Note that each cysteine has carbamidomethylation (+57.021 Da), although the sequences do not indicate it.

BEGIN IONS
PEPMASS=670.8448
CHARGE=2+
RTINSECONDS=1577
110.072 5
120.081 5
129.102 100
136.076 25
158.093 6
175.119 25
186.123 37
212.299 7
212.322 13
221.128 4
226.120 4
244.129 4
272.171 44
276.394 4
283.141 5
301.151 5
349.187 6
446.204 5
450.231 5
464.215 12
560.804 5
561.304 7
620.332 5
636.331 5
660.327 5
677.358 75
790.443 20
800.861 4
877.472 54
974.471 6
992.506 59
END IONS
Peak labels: 175.119 (y1), 450.231 (y4), 620.332 (y6), 677.358 (y7), 790.443 (y8), 877.472 (y9), 560.804 (y11²⁺), 349.187 (b3), 464.215 (b4), 992.506 (b10), 158.093 (y1-NH3), 660.327 (y7-NH3), 446.204 (b4-H2O), 186.123 (internal GK), 244.129 (internal KD), 301.151 (internal GKD), 136.076 (imm. Y), 561.304 (y11²⁺ iso1)
Peptide call: YGKDSIGGITSSR
Probability: 0.99
Formula: C56H93N17O21; Theoretical neutral mass: 1339.6732 Da; Precursor error: +1.4 ppm; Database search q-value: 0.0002; Protein: Formate dehydrogenase alpha subunit (SAMN04488557_0828, A0A1I7MZ81); Observed mass: 1339.675 Da

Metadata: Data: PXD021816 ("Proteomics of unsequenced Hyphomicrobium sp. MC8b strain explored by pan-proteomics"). Sample species: Hyphomicrobium sp. MC8b. Sample conditions: strain: MC8b; material: cells; medium: mineral minimal medium; time: exponential phase; genome: PRJEB40967. The protease used was trypsin. Tandem mass spectra were obtained on Q Exactive HF.